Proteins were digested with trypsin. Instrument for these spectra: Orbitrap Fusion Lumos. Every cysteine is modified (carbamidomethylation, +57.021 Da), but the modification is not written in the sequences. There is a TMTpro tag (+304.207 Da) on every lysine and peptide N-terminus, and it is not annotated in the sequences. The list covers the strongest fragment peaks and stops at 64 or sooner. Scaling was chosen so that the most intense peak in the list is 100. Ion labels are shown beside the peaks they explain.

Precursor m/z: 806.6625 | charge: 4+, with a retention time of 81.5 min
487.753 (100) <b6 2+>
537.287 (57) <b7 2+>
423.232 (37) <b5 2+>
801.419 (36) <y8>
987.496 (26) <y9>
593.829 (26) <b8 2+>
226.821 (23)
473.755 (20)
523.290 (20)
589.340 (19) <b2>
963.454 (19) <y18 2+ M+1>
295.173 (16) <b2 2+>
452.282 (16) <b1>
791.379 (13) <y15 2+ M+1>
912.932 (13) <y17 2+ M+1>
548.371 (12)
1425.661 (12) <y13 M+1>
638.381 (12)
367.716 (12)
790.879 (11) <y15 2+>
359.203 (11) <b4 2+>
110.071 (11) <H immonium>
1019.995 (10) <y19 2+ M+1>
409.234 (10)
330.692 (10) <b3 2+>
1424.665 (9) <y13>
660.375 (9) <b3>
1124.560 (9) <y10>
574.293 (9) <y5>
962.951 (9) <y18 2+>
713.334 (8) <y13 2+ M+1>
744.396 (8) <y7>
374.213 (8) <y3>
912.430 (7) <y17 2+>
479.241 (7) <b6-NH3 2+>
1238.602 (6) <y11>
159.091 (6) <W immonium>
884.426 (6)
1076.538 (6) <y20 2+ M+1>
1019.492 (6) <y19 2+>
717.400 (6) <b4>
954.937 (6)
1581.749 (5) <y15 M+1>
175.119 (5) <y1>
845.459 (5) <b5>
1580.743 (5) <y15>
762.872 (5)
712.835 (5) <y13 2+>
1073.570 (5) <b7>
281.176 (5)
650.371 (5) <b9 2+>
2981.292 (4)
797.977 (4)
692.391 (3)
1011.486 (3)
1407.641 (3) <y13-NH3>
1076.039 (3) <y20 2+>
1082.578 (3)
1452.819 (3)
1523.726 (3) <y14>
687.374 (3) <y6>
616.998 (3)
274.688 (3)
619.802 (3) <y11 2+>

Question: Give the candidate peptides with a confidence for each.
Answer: FHAGQEVLLTGWGVGENHWGGLAEQAR (0.99)

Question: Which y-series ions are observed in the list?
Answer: y1, y3, y5, y6, y7, y8, y9, y10, y11, y13, y14, y15, y17, y18, y19 and y20.